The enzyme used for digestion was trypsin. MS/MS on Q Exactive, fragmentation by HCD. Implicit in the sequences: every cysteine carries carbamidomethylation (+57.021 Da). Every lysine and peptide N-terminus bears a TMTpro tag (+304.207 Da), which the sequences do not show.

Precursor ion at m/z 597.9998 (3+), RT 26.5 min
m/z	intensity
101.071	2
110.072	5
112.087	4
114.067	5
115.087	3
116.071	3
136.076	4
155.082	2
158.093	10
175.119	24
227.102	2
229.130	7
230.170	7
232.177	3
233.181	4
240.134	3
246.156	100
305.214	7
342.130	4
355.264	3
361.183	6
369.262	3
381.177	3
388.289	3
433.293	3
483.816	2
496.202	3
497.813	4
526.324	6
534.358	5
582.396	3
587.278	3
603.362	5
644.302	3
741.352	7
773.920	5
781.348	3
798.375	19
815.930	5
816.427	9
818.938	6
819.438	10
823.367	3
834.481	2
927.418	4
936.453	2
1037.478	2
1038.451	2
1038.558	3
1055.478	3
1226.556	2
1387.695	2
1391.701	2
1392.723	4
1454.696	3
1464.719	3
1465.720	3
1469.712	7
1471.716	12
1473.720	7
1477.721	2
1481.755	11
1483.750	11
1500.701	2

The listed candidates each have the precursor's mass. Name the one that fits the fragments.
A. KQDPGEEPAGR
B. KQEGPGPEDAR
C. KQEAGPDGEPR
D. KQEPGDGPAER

Option B.

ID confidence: very high
Fragment ions: {"101.071": "immonium Q", "112.087": "immonium R-NH3", "155.082": "GP internal", "158.093": "y1-NH3", "175.119": "y1", "227.102": "PE internal", "229.130": "y2-NH3", "246.156": "y2", "305.214": "whole tag", "342.130": "PED internal", "361.183": "y3", "369.262": "b1²⁺", "381.177": "PGPE internal", "433.293": "b2²⁺", "496.202": "PGPED internal", "497.813": "b3²⁺", "526.324": "b4²⁺", "587.278": "y5", "603.362": "b6²⁺", "644.302": "y6", "741.352": "y7", "773.920": "b9²⁺", "781.348": "y8-NH3", "798.375": "y8", "927.418": "y9", "1038.451": "y10-NH3", "1055.478": "y10"}